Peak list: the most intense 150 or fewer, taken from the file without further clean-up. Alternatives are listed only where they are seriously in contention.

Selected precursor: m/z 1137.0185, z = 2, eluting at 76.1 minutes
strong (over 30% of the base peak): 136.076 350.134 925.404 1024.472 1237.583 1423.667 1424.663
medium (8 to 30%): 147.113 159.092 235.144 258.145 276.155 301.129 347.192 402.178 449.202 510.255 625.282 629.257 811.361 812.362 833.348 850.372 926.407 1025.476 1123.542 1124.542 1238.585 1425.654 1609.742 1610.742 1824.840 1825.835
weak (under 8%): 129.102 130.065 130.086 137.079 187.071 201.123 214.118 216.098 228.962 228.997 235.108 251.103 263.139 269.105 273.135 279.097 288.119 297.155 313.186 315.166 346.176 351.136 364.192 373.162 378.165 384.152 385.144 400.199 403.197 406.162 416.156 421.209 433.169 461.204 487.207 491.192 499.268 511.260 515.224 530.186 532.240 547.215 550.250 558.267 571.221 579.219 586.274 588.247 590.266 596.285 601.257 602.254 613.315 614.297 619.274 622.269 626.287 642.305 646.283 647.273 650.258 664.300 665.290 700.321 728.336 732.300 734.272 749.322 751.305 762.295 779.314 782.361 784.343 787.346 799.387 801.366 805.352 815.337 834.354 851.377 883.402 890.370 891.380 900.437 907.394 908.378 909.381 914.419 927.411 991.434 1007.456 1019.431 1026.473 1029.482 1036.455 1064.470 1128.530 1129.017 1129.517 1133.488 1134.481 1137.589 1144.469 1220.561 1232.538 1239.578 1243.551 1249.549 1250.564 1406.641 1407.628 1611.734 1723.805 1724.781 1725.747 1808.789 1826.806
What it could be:
- ADYVTNWWNVVNWDYAEK (prob. 99%)
Modifications: none; Chemical formula: C107H141N25O31; Monoisotopic mass: 2272.0225 Da; Intensity explained: 78%; Measured neutral mass: 2272.022 Da
Annotated peaks: 129.102: y1-H2O+ | 130.086: y1-NH3+ | 136.076: imm Y | 137.079: imm Y iso1 | 147.113: y1+ | 159.092: imm W | 187.071: b2+ | 201.123: int VT | 214.118: int NV | 216.098: int TN | 235.108: int YA | 235.144: int YV-CO | 251.103: int DY-CO | 258.145: y2-H2O+ | 263.139: int YV | 273.135: int NW-CO | 276.155: y2+ | 279.097: int DY | 297.155: int VTN-H2O | 301.129: int NW | 313.186: int NVV | 315.166: int VTN | 347.192: y3+ | 350.134: b3+ | 351.136: b3+ iso1 | 378.165: int DYV | 400.199: int WNV | 402.178: int TNW | 416.156: int NWD | 421.209: a4+ | 449.202: b4+ | 487.207: int NWW | 499.268: int WNVV | 510.255: y4+ | 511.260: y4+ iso1 | 515.224: int VNWD | 532.240: b5-H2O+ | 550.250: b5+ | 579.219: int NWDY | 586.274: int WWNV | 625.282: y5+ | 626.287: y5+ iso1 | 646.283: b6-H2O+ | 811.361: y6+ | 812.362: y6+ iso1 | 833.348: b7-NH3+ | 834.354: b7-NH3+ iso1 | 850.372: b7+ | 851.377: b7+ iso1 | 907.394: y7-H2O+ | 908.378: y7-NH3+ | 909.381: y7-NH3+ iso1 | 925.404: y7+ | 926.407: y7+ iso1 | 927.411: y7+ iso2 | 1019.431: b8-NH3+ | 1024.472: y8+ | 1025.476: y8+ iso1 | 1026.473: y8+ iso2 | 1036.455: b8+ | 1123.542: y9+ | 1124.542: y9+ iso1 | 1220.561: y10-NH3+ | 1232.538: b10-NH3+ | 1237.583: y10+ | 1238.585: y10+ iso1 | 1239.578: y10+ iso2 | 1406.641: y11-NH3+ | 1423.667: y11+ | 1424.663: y11+ iso1 | 1425.654: y11+ iso2 | 1609.742: y12+ | 1610.742: y12+ iso1 | 1611.734: y12+ iso2 | 1824.840: y14+ | 1825.835: y14+ iso1

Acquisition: Recorded for this sample: organism: Metallosphaera javensis and Candidatus Micrarchaeota ARM-1; material: whole cells; treatment: co-culture with symbiont ARM-1. Proteolysis: trypsin. Acquisition details: instrument Orbitrap Exploris 480, fragmentation HCD.